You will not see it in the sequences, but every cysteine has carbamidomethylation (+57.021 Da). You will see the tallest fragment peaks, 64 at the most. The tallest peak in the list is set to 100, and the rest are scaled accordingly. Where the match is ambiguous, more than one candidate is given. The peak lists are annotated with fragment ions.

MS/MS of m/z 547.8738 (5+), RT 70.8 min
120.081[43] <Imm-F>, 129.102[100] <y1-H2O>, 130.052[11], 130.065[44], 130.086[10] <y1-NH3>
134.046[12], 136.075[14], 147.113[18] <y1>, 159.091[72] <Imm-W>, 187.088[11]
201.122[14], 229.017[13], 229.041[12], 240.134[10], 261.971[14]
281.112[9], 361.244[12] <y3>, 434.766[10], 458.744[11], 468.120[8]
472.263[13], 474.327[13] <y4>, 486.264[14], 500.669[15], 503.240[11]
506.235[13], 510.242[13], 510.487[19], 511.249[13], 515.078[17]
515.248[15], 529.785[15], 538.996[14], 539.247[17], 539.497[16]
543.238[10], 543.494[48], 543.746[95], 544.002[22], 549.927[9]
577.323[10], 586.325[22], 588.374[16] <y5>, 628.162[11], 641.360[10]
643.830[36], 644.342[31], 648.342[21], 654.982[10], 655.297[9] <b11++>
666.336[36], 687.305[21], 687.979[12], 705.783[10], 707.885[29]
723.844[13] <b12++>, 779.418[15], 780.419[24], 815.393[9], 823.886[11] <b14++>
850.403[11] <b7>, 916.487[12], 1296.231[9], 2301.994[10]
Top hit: KSRFTDDDKTDHLSWEWNLTIK
Confidence in the match: strong, 90%
Next best: none
Elemental formula: C122H183N33O39
Theoretical neutral mass: 2734.3351 Da
Mass error: -0.9 ppm
Share of listed intensity explained: 26%
Neutral mass: 2734.333 Da

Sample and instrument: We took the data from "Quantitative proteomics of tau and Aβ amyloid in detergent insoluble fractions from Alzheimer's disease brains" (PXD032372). Derived from Homo sapiens. 1% sarkosyl extraction of frontal cortex, 100,000g pellet, trypsin or Lys-N digestion, stable isotope labelled standards, label-free LC-MS/MS on Orbitrap. Conditions of this sample: material: frontal cortex; clinical group: Alzheimer's disease. Enzyme: Lys-N. Note that the data were acquired on Orbitrap Eclipse with HCD fragmentation.